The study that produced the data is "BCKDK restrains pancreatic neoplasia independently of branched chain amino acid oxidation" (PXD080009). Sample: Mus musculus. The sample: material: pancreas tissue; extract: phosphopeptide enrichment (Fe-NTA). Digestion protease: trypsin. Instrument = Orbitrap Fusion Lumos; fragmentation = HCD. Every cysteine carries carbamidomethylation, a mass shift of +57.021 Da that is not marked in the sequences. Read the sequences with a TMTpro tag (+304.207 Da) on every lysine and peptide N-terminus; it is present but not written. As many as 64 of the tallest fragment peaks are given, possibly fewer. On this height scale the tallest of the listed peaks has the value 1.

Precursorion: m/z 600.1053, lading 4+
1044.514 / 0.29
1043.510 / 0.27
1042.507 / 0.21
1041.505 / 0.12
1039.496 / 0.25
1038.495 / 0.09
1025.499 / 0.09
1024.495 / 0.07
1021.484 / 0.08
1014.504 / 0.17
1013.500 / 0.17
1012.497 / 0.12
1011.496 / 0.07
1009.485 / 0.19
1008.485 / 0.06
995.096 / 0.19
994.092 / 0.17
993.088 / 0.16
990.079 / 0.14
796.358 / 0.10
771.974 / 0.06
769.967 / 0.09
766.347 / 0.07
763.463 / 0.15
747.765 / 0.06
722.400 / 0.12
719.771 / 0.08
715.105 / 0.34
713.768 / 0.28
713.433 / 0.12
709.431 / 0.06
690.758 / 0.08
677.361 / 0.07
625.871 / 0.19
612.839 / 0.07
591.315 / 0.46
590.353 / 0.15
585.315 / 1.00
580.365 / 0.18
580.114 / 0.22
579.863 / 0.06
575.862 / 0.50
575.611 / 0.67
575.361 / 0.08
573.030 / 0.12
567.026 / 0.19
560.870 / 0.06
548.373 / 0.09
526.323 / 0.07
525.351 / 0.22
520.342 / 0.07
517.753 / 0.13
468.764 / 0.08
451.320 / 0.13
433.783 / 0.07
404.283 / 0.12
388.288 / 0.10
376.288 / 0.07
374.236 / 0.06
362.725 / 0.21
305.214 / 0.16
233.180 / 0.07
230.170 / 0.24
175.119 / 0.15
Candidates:
1. KEANQAPKS[Phospho]K - 99%
Modified residues: phosphorylation on S9; Molecular formula: C78[13C]28H182N19[15N]8O31P; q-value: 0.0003; Organism: Mus musculus; Order taken from the database: K1-E2, A3-N4, P7-S9
Peak annotations: 305.21 cleaved tag, 433.78 b2++, 451.32 y1+, 520.34 y2-H3PO4+, 525.35 y4-H3PO4++, 526.32 b4++, 560.87 y5-H3PO4++, 575.61 prec-H3PO4++++, 575.86 prec-H3PO4++++ isotope, 590.35 b5++, 625.87 b6++, 722.40 y7-NH3++